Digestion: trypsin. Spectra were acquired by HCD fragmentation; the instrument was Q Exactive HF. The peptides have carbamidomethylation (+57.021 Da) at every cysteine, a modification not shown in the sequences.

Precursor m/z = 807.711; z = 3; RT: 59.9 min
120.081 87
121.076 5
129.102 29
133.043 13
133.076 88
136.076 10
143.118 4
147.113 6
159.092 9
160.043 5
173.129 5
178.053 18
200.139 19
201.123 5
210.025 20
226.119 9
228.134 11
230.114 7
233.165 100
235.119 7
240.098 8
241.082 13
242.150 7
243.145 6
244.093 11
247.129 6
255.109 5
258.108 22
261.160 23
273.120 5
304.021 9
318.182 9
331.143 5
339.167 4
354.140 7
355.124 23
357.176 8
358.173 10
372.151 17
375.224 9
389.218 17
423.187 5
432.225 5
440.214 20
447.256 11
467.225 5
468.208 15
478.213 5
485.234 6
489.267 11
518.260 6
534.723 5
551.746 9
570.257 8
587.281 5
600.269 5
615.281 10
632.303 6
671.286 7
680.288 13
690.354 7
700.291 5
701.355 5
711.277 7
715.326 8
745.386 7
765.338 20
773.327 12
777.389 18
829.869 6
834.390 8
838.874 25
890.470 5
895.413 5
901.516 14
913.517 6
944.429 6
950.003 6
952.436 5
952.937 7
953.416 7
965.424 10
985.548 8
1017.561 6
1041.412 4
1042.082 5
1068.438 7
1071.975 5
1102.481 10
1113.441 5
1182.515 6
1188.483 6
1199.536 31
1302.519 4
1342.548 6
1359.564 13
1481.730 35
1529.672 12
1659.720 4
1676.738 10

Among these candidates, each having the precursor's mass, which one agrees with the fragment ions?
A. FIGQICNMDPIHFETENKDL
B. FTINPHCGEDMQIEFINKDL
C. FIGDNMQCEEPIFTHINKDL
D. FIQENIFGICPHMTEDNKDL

D
Matched b and y ions stand at 5 for A, 4 for B, 5 for C and 22 for D.

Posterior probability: 0.99
Annotated peaks:
immonium F 120.081
immonium C(cam) 133.043
internal NI-CO 200.139
internal NI 228.134
internal QE-CO 230.114
a2 233.165
internal PH 235.119
internal QE-H2O 240.098
internal IQ 242.150
internal NK 243.145
internal EN 244.093
y2 247.129
internal QE 258.108
b2 261.160
internal IFG 318.182
internal GIC 331.143
internal ENI-H2O 339.167
internal QEN-H2O 354.140
internal ENI 357.176
internal DNK 358.173
internal QEN 372.151
y3 375.224
b3 389.218
internal NIFG 432.225
internal FGIC 478.213
internal IQEN 485.234
y4 489.267
b4 518.260
y9++ 551.746
y10++ 600.269
b5-NH3 615.281
b5 632.303
y11-H2O++ 671.286
y11++ 680.288
internal PHMTED 711.277
y6-H2O 715.326
b6 745.386
y13++ 765.338
y14-H2O++ 829.869
y7 834.390
y14++ 838.874
y15++ 895.413
y16++ 952.436
y16++ isotope 952.937
y8 965.424
y18-H2O++ 1071.975
y9 1102.481
y10-NH3 1182.515
y10 1199.536
y11-NH3 1342.548
y11 1359.564
y13 1529.672
y14-NH3 1659.720
y14 1676.738